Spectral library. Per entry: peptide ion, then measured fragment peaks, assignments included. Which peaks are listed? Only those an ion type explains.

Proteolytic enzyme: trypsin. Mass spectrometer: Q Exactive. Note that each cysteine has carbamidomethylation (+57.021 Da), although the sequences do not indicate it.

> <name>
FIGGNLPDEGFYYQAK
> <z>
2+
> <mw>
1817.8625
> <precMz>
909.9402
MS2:
115.050: 88 [internal GG]; 120.081: 1000 [imm F];
129.103: 210 [y1-H2O]; 136.076: 414 [imm Y];
147.113: 139 [y1]; 172.071: 91 [internal GN];
200.140: 71 [y2-H2O]; 213.086: 169 [internal PD];
218.149: 163 [y2]; 228.135: 57 [internal NL];
229.094: 486 [internal GGN]; 233.165: 952 [a2];
261.160: 164 [b2]; 292.129: 74 [internal YQ];
302.098: 65 [internal DEG]; 328.198: 103 [y3-H2O];
329.183: 75 [y3-NH3]; 342.130: 160 [internal PDE];
342.177: 177 [internal IGGN]; 346.209: 140 [y3];
472.222: 159 [b5-NH3]; 509.271: 298 [y4];
546.216: 121 [internal PDEGF]; 672.332: 349 [y5];
709.281: 113 [internal PDEGFY]; 1005.464: 212 [y8];
1120.484: 94 [y9]; 1217.549: 690 [y10];
1330.648: 96 [y11]
$$$$
Estimated probability: 99%

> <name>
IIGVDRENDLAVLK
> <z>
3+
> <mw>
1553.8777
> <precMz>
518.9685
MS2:
101.108: 31 [imm K]; 129.102: 698 [y1-H2O];
130.087: 482 [y1-NH3]; 147.113: 711 [y1];
199.181: 1000 [a2]; 227.175: 118 [b2];
242.186: 95 [y2-H2O]; 243.169: 13 [y2-NH3];
260.198: 511 [y2]; 284.198: 43 [b3];
359.266: 93 [y3]; 428.224: 22 [internal GVDR];
430.302: 49 [y4]; 506.756: 14 [b9++];
515.223: 36 [internal DREN]; 543.389: 48 [y5];
984.514: 72 [a9]; 1012.509: 115 [b9];
1154.621: 176 [y10-H2O]; 1155.615: 180 [y10-NH3];
1267.695: 26 [a12]; 1295.708: 13 [b12];
1328.716: 307 [y12]; 1441.802: 50 [y13]
$$$$
Estimated probability: 99%

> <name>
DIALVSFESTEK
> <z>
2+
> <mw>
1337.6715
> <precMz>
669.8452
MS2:
102.056: 22 [imm E]; 120.081: 109 [imm F];
129.103: 74 [y1-H2O]; 130.087: 32 [y1-NH3];
147.113: 86 [y1]; 157.134: 116 [internal IA-CO];
185.129: 115 [internal IA]; 185.165: 36 [internal LV-CO];
187.108: 23 [internal VS]; 201.124: 1000 [a2];
203.103: 11 [internal TE-CO]; 207.114: 77 [internal SF-CO];
213.161: 13 [internal LV]; 229.119: 701 [b2];
231.099: 16 [internal TE]; 235.108: 97 [internal SF];
249.123: 11 [internal FE-CO]; 258.146: 61 [y2-H2O];
276.157: 51 [y2]; 277.119: 43 [internal FE];
284.198: 18 [internal ALV]; 300.156: 533 [b3];
346.141: 26 [internal SFE-H2O]; 364.151: 84 [internal SFE];
371.230: 10 [internal ALVS]; 377.205: 91 [y3];
413.242: 57 [b4]; 446.226: 23 [y4-H2O];
463.222: 21 [internal VSFE]; 464.237: 187 [y4];
575.273: 22 [y5-H2O]; 593.278: 71 [y5];
740.350: 89 [y6]; 809.372: 23 [y7-H2O];
827.380: 347 [y7]; 926.446: 207 [y8];
1039.536: 77 [y9]; 1110.577: 78 [y10]
$$$$
Estimated probability: 99%

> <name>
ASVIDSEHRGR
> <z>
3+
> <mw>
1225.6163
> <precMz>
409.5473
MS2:
102.055: 21 [imm E]; 110.072: 186 [imm H];
112.087: 69 [imm R-NH3]; 141.066: 28 [b2-H2O];
157.109: 13 [y1-H2O]; 159.077: 99 [b2];
159.113: 250 [internal SV-CO]; 169.098: 12 [internal SV-H2O];
175.120: 117 [y1]; 185.165: 141 [internal VI-CO];
187.108: 46 [internal SV]; 201.123: 17 [internal ID-CO];
213.161: 18 [internal VI]; 229.119: 26 [internal ID];
232.142: 101 [y2]; 240.135: 75 [b3-H2O];
254.640: 69 [y4-NH3++]; 362.187: 30 [y6-H2O++];
476.238: 21 [y8-H2O++]; 508.273: 96 [y4-NH3];
525.304: 390 [y4]; 637.322: 27 [y5-NH3];
724.350: 199 [y6-NH3]; 741.384: 1000 [y6];
856.401: 503 [y7]; 952.460: 118 [y8-NH3];
969.489: 731 [y8]; 1068.557: 349 [y9];
1155.590: 148 [y10]
$$$$
Estimated probability: 99%

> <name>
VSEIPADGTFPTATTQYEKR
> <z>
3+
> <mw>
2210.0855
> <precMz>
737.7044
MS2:
101.071: 28 [imm Q]; 102.056: 251 [imm E];
120.081: 129 [imm F]; 136.076: 31 [imm Y];
159.114: 68 [a2]; 169.098: 382 [b2-H2O];
175.120: 99 [y1]; 181.098: 32 [internal PT-H2O];
187.072: 20 [internal AD]; 187.108: 98 [b2];
199.072: 90 [internal SE-H2O]; 199.108: 28 [internal PT];
215.139: 49 [internal EI-CO]; 217.082: 78 [internal SE];
243.134: 17 [internal EI]; 245.129: 10 [internal FP];
252.135: 17 [internal PTA-H2O]; 256.093: 37 [internal DGT-H2O];
270.145: 40 [internal PTA]; 274.104: 41 [internal DGT];
284.125: 204 [internal PAD]; 298.140: 493 [b3-H2O];
303.215: 95 [y2]; 316.151: 177 [b3];
330.166: 34 [internal SEI]; 341.146: 53 [internal PADG];
432.260: 11 [y3]; 442.196: 51 [internal PADGT];
589.263: 38 [internal PADGTF]; 595.316: 31 [y4];
723.382: 24 [y5]; 824.430: 72 [y6];
925.476: 135 [y7]; 996.509: 106 [y8];
1097.560: 53 [y9]; 1176.585: 20 [y10-H2O];
1194.613: 1000 [y10]; 1341.682: 198 [y11];
1499.737: 13 [y13]; 1500.753: 16 [y13 13C];
1614.780: 16 [y14]; 1782.858: 34 [y16];
1783.861: 68 [y16 13C]
$$$$
Estimated probability: 99%